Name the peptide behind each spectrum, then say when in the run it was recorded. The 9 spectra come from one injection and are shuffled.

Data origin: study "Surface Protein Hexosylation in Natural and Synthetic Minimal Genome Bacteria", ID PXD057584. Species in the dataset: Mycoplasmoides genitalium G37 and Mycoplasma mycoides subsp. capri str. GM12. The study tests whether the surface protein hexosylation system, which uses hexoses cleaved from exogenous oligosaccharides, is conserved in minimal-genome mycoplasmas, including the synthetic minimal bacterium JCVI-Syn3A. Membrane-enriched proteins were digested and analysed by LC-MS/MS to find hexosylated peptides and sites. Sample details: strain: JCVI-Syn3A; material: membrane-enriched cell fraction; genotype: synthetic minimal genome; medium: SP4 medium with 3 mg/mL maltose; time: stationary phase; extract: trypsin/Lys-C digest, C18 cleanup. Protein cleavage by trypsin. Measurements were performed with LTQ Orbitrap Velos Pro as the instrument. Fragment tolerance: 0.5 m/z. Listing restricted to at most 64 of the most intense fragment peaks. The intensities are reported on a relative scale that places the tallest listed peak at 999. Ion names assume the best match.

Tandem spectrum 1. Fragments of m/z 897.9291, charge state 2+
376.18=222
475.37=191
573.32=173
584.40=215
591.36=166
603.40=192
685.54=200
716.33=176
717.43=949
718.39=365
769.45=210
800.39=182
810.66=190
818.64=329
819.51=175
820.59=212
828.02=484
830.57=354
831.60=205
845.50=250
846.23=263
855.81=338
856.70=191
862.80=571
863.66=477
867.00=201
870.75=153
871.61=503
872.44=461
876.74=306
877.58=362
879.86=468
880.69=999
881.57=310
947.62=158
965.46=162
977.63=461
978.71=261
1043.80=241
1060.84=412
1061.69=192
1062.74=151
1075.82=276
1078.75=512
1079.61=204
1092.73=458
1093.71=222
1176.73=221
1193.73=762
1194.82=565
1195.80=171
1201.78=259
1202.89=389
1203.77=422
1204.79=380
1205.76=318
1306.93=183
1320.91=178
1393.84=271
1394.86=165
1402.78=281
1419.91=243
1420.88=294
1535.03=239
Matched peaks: 376.18: y3; 475.37: y4; 603.40: y5; 717.43: y6; 830.57: y7; 977.63: y8; 1092.73: y9; 1193.73: y10; 1306.93: y11; 1393.84: y12; 818.64: b8; 965.46: b9; 1078.75: b10; 1320.91: b12; 1419.91: b13; 1535.03: b14; 1176.73: y10-NH3; 584.40: b6-H2O; 685.54: b7-H2O; 800.39: b8-H2O; 947.62: b9-H2O; 1402.78: b13-NH3; 718.39: y6 iso1; 819.51: b8 iso1; 831.60: y7 iso1; 978.71: y8 iso1; 1079.61: b10 iso1; 1093.71: y9 iso1; 1194.82: y10 iso1; 1394.86: y12 iso1
Putative IDs:
1) GTNESLTDFLNQVDNK, probability 0.99
Eluted at 40.3 min

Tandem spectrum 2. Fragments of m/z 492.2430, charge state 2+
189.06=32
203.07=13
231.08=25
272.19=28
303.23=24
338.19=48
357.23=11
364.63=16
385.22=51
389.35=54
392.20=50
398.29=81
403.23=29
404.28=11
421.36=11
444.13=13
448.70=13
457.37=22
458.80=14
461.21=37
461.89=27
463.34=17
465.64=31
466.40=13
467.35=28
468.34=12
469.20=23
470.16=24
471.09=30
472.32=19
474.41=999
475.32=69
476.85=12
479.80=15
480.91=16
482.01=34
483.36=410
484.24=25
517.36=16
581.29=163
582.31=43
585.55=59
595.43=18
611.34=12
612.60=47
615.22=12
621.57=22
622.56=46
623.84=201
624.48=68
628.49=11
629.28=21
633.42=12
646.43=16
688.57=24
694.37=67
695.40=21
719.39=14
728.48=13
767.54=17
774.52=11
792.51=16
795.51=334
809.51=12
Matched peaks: 338.19: y2; 467.35: y3; 581.29: y4; 694.37: y5; 795.51: y6; 398.29: y6 2+; 189.06: b2; 403.23: b4; 272.19: b3-H2O; 385.22: b4-H2O; 629.28: b6-NH3; 483.36: parent-H2O 2+; 582.31: y4 iso1; 695.40: y5 iso1
Putative IDs:
1) STTLNEYR, probability 0.99
Eluted at 27.2 min

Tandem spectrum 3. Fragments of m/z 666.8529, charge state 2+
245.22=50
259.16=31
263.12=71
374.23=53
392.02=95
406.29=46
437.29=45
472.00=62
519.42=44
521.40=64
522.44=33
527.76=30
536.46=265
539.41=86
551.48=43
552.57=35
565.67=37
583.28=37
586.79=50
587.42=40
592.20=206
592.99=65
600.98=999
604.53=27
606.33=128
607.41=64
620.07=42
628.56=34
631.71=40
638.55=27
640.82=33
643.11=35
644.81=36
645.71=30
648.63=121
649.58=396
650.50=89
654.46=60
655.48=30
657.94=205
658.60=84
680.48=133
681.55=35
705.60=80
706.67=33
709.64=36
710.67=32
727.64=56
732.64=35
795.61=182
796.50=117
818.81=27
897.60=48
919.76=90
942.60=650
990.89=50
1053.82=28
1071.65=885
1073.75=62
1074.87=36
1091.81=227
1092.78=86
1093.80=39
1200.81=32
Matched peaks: 519.42: y4; 606.33: y5; 705.60: y6; 919.76: y8; 1091.81: y10; 628.56: b6; 727.64: b7; 942.60: b9; 1073.75: y10-H2O; 709.64: b7-H2O; 657.94: parent-H2O 2+; 607.41: y5 iso1; 706.67: y6 iso1; 1092.78: y10 iso1
Putative IDs:
1) LQTATLVSQDEK, probability 0.99
Eluted at 30.9 min

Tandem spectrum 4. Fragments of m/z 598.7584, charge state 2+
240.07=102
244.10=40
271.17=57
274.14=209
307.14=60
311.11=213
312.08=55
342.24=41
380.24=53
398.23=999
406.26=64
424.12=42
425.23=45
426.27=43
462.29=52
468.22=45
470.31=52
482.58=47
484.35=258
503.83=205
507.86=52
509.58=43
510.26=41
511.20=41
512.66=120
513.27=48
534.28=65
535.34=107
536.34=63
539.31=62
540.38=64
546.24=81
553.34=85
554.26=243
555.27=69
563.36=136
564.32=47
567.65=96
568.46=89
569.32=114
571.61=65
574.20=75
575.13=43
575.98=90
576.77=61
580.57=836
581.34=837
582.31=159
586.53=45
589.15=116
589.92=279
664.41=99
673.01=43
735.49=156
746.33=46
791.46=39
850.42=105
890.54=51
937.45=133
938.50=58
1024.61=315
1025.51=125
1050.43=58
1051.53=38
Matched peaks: 307.14: y2; 406.26: y3; 535.34: y4; 664.41: y5; 735.49: y6; 850.42: y7; 937.45: y8; 1024.61: y9; 563.36: y10 2+; 462.29: b5; 791.46: b8; 890.54: b9; 1050.43: b10; 503.83: y9-H2O 2+; 589.92: parent-H2O 2+; 938.50: y8 iso1; 1025.51: y9 iso1; 1051.53: b10 iso1
Putative IDs:
1) ATSSDAEEVC(cam)K, probability 0.99
Eluted at 18.6 min

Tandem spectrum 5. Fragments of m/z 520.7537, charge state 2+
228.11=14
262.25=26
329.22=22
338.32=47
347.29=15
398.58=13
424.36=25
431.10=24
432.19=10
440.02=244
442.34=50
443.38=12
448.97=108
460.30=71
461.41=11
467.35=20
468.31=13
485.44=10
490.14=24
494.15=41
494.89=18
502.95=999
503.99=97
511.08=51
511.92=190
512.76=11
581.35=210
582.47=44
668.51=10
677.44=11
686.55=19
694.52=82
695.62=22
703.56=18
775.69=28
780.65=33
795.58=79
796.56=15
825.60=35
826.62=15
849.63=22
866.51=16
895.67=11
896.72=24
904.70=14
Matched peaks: 338.32: y2; 581.35: y4; 694.52: y5; 795.58: y6; 896.72: y7; 448.97: y7 2+; 460.30: b5; 440.02: y7-H2O 2+; 329.22: b4-H2O; 442.34: b5-H2O; 849.63: b8-NH3; 511.92: parent-H2O 2+; 443.38: b5-H2O iso1; 461.41: b5 iso1; 582.47: y4 iso1; 695.62: y5 iso1; 796.56: y6 iso1
Putative IDs:
1) GSTTLNEYR, probability 0.99
Eluted at 27.6 min

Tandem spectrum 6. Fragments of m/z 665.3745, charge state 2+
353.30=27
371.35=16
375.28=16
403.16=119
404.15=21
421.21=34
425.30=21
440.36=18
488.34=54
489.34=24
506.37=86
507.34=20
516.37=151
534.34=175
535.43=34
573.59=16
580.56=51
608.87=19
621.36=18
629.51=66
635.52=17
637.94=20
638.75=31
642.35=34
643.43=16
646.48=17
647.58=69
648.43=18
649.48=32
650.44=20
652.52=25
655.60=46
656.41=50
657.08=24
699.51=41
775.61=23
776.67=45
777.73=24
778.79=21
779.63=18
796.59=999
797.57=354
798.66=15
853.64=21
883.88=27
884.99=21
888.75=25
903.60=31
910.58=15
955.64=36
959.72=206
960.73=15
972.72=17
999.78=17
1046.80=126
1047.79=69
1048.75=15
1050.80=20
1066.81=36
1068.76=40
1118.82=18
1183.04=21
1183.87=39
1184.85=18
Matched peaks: 488.34: y4; 642.35: y6; 699.51: y7; 796.59: y8; 959.72: y9; 1046.80: y10; 580.56: y11 2+; 534.34: b5; 955.64: b10; 1068.76: b11; 1183.87: b12; 353.30: b4-H2O; 516.37: b5-H2O; 506.37: a5; 535.43: b5 iso1; 643.43: y6 iso1; 797.57: y8 iso1; 960.73: y9 iso1; 1047.79: y10 iso1; 1184.85: b12 iso1
Putative IDs:
1) LGLSYPGGPILDK, probability 0.99
Eluted at 38.0 min

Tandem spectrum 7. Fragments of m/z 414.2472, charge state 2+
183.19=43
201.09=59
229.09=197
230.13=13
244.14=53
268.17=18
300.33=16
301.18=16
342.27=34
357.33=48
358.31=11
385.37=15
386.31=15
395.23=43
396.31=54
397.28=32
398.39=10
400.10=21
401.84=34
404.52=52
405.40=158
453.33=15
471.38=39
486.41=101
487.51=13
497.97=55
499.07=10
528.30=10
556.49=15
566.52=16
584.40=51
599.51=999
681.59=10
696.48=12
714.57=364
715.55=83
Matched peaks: 244.14: y2; 357.33: y3; 486.41: y4; 599.51: y5; 714.57: y6; 229.09: b2; 342.27: b3; 471.38: b4; 584.40: b5; 201.09: a2; 405.40: parent-H2O 2+; 358.31: y3 iso1; 487.51: y4 iso1; 715.55: y6 iso1
Putative IDs:
1) IDLELPK, probability 0.99
Eluted at 35.9 min

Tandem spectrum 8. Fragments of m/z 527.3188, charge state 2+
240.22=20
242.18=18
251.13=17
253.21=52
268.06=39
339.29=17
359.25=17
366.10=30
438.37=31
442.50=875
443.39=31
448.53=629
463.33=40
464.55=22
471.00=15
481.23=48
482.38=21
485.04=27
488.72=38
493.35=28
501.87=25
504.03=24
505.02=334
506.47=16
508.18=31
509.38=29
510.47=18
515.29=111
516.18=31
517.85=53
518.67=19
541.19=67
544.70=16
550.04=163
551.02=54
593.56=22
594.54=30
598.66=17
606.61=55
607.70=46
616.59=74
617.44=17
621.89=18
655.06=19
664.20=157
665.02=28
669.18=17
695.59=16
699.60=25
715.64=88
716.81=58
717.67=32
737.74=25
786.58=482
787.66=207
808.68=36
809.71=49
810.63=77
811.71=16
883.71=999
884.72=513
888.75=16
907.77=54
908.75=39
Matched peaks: 616.59: y5; 715.64: y6; 786.58: y7; 883.71: y8; 442.50: y8 2+; 438.37: b4; 808.68: b7; 907.77: b8; 617.44: y5 iso1; 787.66: y7 iso1; 884.72: y8 iso1; 908.75: b8 iso1
Putative IDs:
1) (cam)-IPAVQELVK, probability 0.85
Eluted at 35.6 min

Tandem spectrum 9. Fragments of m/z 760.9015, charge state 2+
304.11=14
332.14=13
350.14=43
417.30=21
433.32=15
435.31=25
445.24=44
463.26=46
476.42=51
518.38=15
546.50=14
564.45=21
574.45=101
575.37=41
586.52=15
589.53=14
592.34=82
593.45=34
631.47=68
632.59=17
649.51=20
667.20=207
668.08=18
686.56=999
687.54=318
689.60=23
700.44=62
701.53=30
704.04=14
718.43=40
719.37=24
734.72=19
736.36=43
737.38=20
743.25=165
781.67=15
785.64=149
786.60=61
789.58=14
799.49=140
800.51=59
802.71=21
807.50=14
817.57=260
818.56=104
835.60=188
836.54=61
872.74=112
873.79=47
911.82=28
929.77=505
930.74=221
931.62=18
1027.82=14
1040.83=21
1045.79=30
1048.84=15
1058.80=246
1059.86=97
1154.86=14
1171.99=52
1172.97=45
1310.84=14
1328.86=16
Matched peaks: 476.42: y4; 686.56: y6; 785.64: y7; 872.74: y8; 929.77: y9; 1058.80: y10; 1171.99: y11; 350.14: b3; 463.26: b4; 592.34: b5; 736.36: b7; 835.60: b8; 1045.79: b10; 911.82: y9-H2O; 1040.83: y10-H2O; 445.24: b4-H2O; 574.45: b5-H2O; 631.47: b6-H2O; 718.43: b7-H2O; 817.57: b8-H2O; 435.31: a4; 564.45: a5; 575.37: b5-H2O iso1; 593.45: b5 iso1; 632.59: b6-H2O iso1; 687.54: y6 iso1; 719.37: b7-H2O iso1; 737.38: b7 iso1; 786.60: y7 iso1; 818.56: b8-H2O iso1; 836.54: b8 iso1; 873.79: y8 iso1; 930.74: y9 iso1; 1059.86: y10 iso1; 1172.97: y11 iso1
Putative IDs:
1) EGYLEGSVPLSTLR, probability 0.99
Eluted at 38.1 min